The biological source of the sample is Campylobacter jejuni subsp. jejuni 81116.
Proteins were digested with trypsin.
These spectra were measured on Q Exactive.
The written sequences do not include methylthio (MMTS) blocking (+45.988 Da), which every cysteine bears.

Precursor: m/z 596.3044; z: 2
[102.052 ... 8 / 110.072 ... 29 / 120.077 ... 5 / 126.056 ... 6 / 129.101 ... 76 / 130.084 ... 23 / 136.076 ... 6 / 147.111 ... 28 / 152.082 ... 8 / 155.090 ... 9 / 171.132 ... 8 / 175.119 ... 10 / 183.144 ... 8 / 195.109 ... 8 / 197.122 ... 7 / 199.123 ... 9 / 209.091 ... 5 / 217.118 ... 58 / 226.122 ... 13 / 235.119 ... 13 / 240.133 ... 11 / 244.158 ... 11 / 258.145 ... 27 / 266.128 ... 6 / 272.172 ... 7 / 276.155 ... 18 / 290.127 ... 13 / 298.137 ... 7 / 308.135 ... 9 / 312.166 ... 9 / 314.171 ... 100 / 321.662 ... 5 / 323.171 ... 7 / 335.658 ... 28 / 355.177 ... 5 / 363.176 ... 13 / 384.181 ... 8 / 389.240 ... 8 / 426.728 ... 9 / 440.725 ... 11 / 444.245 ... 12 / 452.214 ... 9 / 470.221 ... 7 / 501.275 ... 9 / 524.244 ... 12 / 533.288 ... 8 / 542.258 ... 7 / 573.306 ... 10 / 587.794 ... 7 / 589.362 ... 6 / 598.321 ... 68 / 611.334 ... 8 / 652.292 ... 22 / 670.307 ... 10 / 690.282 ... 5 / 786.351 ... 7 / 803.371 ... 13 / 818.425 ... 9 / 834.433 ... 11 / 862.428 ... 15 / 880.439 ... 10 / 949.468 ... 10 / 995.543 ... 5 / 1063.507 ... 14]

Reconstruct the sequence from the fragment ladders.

Taking the precursor at m/z 596.3044 with its charge of 2+, we get a neutral mass of 1190.594 Da.

The y-ion series, read from the C-terminus, with a start of 19.018 (water plus a proton):
y1 147.111: +128.093 = K
y2 276.155: +129.044 = E
y3 389.240: +113.085 = L/I
y 818.425: +429.185 = a gap that this step does not resolve
y 949.468: +131.043 = M
y 1063.507: +114.039 = N
Interval from the last y ion to the full peptide (MH+): 128.09 = K

Stepping through the b ions from the N-terminus, beginning from a proton (1.007):
b 690.282: +689.275 = a gap that this step does not resolve
b 803.371: +113.089 = L/I
Interval from the last b ion to the full peptide (MH+ less H2O): 370.22 = a gap that this step does not resolve

The complement of y 818.425 lies 316.10 from b 690.282: a gap that this step does not resolve

From these steps alone: KNM{316.10}LLEK. Mass does not tell L from I, so L stands for either.

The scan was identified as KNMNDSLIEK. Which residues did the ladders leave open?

Gap 316.10 -> NDS (316.102)
Total: 1190.597 Da calculated, 1190.594 Da from the precursor.

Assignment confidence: very high
Peak assignments:
129.101 → y1-H2O
147.111 → y1
226.122 → b2-NH3
258.145 → y2-H2O
276.155 → y2
389.240 → y3
470.221 → b4-H2O
587.794 → prec-NH3^2+
690.282 → b6
786.351 → b7-NH3
803.371 → b7
818.425 → y7
949.468 → y8
1063.507 → y9